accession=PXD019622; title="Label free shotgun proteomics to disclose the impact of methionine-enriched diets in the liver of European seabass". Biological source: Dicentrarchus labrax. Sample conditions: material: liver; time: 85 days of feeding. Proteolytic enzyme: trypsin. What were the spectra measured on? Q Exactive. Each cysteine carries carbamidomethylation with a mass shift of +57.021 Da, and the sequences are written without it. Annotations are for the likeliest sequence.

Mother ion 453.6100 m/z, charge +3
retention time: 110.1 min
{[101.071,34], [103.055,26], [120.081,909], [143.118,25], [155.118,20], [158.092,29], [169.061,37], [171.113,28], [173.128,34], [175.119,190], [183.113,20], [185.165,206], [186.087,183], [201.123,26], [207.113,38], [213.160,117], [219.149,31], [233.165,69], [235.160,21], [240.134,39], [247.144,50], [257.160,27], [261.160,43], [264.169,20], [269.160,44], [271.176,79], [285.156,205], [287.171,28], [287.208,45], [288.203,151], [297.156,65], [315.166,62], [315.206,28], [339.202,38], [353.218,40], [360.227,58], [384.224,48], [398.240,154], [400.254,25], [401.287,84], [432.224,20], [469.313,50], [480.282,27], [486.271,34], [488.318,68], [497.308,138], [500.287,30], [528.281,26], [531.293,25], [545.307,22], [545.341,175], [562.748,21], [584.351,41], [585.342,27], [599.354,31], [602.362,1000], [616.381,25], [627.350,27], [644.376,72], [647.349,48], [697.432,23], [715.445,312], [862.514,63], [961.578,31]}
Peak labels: 175.119 = y1 +R; 288.203 = y2 +I; 401.287 = y3 +I; 488.318 = y4 +S; 545.341 = y5 +G; 602.362 = y6 +G; 715.445 = y7 +L; 862.514 = y8 +F; 961.578 = y9 +V; 213.160 = b2 +LV; 398.240 = b4 +GQ; 497.308 = b5 +V; 644.376 = b6 +F; 158.092 = y1-NH3; 271.176 = y2-NH3; 264.169 = y5-H2O(2+); 584.351 = y6-H2O; 697.432 = y7-H2O; 480.282 = b5-NH3; 627.350 = b6-NH3; 185.165 = a2; 469.313 = a5; 616.381 = a6; 143.118 = LG-CO internal; 171.113 = LG internal; 173.128 = SI-CO internal; 183.113 = SI-H2O internal; 186.087 = GQ internal; 201.123 = SI internal; 219.149 = VF-CO internal; 233.165 = FL-CO internal; 247.144 = VF internal; 261.160 = FL internal; 285.156 = VGQ internal; 315.166 = LGGS internal; 360.227 = VFL internal; 384.224 = VGQV internal; 432.224 = GQVF internal; 101.071 = immonium Q; 120.081 = immonium F
Proposed peptide: LVGQVFLGGSIIR
Match probability: 0.99
Mass error: +0.0 ppm; Share of listed intensity explained: 86%; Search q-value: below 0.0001; Source protein: Methanethiol oxidase (selenbp1, A0A8C4DN00); Residues: 361-373; Precursor neutral mass: 1357.808 Da; Residues whose order the peaks leave open: L1-V2, G3-Q4